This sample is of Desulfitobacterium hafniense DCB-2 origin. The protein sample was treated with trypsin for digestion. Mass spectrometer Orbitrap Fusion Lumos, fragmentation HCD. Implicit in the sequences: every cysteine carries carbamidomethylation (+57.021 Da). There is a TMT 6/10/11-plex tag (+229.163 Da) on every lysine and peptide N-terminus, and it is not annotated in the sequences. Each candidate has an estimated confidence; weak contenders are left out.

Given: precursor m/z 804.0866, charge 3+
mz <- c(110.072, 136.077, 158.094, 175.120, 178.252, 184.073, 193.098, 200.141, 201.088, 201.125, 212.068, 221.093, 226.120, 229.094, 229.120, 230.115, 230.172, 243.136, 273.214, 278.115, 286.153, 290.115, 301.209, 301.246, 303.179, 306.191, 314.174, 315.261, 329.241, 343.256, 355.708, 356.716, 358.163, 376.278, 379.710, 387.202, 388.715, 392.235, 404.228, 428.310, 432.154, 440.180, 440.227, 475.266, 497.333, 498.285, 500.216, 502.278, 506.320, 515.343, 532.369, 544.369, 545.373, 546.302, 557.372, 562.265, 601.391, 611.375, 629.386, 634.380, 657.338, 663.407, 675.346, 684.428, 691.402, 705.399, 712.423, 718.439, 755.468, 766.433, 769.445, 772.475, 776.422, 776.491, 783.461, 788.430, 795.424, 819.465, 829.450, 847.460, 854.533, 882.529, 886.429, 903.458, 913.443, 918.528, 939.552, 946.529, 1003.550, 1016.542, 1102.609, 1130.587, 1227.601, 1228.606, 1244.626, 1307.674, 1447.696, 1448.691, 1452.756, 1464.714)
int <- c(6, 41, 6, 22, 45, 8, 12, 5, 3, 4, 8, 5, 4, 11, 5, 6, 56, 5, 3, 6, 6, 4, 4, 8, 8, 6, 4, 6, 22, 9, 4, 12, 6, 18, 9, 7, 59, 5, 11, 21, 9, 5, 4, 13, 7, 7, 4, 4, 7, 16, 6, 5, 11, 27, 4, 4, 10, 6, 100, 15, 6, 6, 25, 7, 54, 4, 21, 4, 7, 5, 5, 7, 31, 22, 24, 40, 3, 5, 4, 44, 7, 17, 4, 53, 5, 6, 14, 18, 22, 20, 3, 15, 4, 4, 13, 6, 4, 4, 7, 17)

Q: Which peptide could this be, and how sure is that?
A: VVSNM(+15.99)AVGYNNIDIEAATQR
Conf.: 99%

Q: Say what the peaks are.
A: 136.077 is imm. Y; 158.094 is y1-NH3; 175.120 is y1; 193.098 is GY-CO internal; 201.088 is EA internal; 201.125 is ID-CO internal; 221.093 is GY internal; 229.094 is NN internal; 229.120 is ID internal; 230.115 is TQ internal; 230.172 is tag ion; 243.136 is IE internal; 278.115 is YN internal; 286.153 is y2-NH3; 301.246 is a1; 303.179 is y2; 314.174 is IEA internal; 329.241 is b1; 358.163 is DIE internal; 387.202 is y3-NH3; 404.228 is y3; 428.310 is b2; 475.266 is y4; 497.333 is b3-H2O; 515.343 is b3; 546.302 is y5; 601.391 is a4; 611.375 is b4-H2O; 629.386 is b4; 657.338 is y6-H2O; 675.346 is y6; 712.423 is b5-CH4SO; 776.422 is b5; 783.461 is b6-CH4SO; 788.430 is y7; 819.465 is a6; 829.450 is b6-H2O; 847.460 is b6; 882.529 is b7-CH4SO; 886.429 is y8-NH3; 903.458 is y8; 918.528 is a7; 939.552 is b8-CH4SO; 946.529 is b7; 1003.550 is b8; 1016.542 is y9; 1102.609 is b9-CH4SO; 1130.587 is y10; 1227.601 is y11-NH3; 1228.606 is y11-NH3 isotope; 1244.626 is y11; 1447.696 is y13-NH3; 1448.691 is y13-NH3 isotope; 1464.714 is y13

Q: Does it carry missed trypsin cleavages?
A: Missed sites: 0.

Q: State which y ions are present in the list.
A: y1, y2, y3, y4, y5, y6, y7, y8, y9, y10, y11 and y13.